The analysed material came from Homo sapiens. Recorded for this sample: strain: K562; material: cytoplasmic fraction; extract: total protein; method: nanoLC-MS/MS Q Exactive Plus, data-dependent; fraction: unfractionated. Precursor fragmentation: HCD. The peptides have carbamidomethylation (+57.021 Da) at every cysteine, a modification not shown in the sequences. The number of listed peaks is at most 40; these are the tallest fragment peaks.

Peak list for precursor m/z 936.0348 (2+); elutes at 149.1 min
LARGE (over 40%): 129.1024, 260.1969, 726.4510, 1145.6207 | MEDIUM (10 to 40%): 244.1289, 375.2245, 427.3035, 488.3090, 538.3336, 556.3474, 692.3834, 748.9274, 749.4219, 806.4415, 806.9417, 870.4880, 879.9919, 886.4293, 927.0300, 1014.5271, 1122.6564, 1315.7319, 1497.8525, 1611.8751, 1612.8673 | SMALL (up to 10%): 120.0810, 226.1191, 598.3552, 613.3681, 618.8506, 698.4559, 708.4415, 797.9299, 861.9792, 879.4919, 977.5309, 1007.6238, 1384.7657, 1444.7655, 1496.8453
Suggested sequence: KGLKEGIPALDNFLDKL (secure)
Modifications: none | Mass error: -0.7 ppm | Bond coverage: 12 of 16 | Stretches of unproven order: K1-K4, P8-A9
Interpreted peaks: 120.0810 F immonium, 244.1289 DK internal, 260.1969 y2, 375.2245 y3, 427.3035 b4, 488.3090 y4, 538.3336 b5-H2O, 556.3474 b5, 613.3681 b6, 618.8506 b12++, 692.3834 b13++, 698.4559 a7, 708.4415 b7-H2O, 726.4510 b7, 748.9274 b14++, 749.4219 y6, 797.9299 b15-NH3++, 806.4415 b15++, 806.9417 b15++ isotope, 861.9792 b16-NH3++, 870.4880 b16++, 927.0300 precursor-H2O++, 977.5309 y8, 1007.6238 b10, 1122.6564 b11, 1145.6207 y10, 1315.7319 y12, 1444.7655 y13, 1496.8453 b14, 1497.8525 b14 isotope, 1611.8751 b15, 1612.8673 b15 isotope